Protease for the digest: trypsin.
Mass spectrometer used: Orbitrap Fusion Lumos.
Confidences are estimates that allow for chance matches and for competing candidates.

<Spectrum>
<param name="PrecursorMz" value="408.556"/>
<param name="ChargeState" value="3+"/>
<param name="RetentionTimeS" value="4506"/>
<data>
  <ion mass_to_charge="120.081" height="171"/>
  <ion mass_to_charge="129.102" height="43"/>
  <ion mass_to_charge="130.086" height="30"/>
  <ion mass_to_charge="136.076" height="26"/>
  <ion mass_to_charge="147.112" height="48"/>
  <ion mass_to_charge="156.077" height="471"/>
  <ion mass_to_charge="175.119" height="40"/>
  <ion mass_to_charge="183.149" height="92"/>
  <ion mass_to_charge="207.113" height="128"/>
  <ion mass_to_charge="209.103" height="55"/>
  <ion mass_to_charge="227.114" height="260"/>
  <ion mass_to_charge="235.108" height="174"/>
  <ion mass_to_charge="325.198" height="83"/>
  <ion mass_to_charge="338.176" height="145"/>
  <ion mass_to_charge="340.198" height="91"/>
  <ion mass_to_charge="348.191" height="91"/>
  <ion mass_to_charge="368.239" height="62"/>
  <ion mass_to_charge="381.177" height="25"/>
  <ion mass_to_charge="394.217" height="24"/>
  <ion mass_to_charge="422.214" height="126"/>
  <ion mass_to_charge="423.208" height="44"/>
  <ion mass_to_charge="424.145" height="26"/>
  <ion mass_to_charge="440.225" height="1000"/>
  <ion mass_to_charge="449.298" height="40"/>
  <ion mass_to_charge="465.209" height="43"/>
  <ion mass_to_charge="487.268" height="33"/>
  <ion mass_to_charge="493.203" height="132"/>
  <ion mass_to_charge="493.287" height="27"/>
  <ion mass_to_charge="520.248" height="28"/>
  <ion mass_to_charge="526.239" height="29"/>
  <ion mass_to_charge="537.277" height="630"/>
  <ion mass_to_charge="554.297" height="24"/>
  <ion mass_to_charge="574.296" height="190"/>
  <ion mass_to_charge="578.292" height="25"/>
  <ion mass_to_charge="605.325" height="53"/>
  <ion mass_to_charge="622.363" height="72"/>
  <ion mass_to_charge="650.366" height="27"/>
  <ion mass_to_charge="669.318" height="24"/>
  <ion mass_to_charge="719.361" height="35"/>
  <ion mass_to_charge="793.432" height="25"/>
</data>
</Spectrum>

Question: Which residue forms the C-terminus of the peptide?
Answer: Histidine (H)

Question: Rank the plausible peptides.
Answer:
1. RPADPISFLAH (confidence 99%)

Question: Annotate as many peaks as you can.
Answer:
- 120.081: F immonium
- 156.077: y1
- 207.113: int SF-CO
- 209.103: y2-H2O
- 227.114: y2
- 235.108: int SF
- 325.198: b3
- 340.198: y3
- 348.191: int ISF
- 381.177: int PADP
- 422.214: b4-H2O
- 440.225: b4
- 487.268: y4
- 520.248: b5-NH3
- 537.277: b5
- 574.296: y5
- 622.363: a6
- 650.366: b6

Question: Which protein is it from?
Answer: Uncharacterized protein (g.10496, A0A1B6FNT3, Cuerna arida), residues 892 to 902.

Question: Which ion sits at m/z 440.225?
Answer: The peak at m/z 440.225 belongs to b4, i.e. the first 4 residues (RPAD), charge 1+.